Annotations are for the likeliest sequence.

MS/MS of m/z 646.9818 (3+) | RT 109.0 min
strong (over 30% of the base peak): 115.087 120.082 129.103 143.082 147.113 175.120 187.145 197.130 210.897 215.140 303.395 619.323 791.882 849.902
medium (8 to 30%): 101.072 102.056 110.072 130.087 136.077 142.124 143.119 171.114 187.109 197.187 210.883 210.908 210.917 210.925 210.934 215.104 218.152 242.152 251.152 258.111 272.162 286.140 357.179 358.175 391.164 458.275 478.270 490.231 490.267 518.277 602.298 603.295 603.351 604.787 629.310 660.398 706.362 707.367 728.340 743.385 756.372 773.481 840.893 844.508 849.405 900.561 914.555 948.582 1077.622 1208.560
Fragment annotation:
y1 +K	147.11
y5	490.27
y6 +I	603.35
y8 +LQ	844.51
y11 +PND(+37.95)	1208.56
y11^2	604.79
y14^2 +GFV	756.37
y15^2 +A	791.88
y16^2 +D	849.41
b2 +AA	143.08
b3 +V	242.15
b4 +D	357.18
y1-18	129.10
y1-17	130.09
y2-17	187.11
y9-18^2	490.23
y16-17^2	840.89
a2	115.09
internal AVD	286.14
internal DAGF	391.16
immonium Q	101.07
immonium F	120.08
y16^2 13C	849.90
Rank 1: AAVDAGFVPNDLQIGQTGK with a calcium ion in place of two protons (+37.947 Da) (unlocalised) (prob. 40%)
Measured neutral mass: 1937.924 Da

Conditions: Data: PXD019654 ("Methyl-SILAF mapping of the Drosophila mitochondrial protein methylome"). The sample was prepared from Drosophila melanogaster. The sample was digested using trypsin. Fragmentation technique: HCD.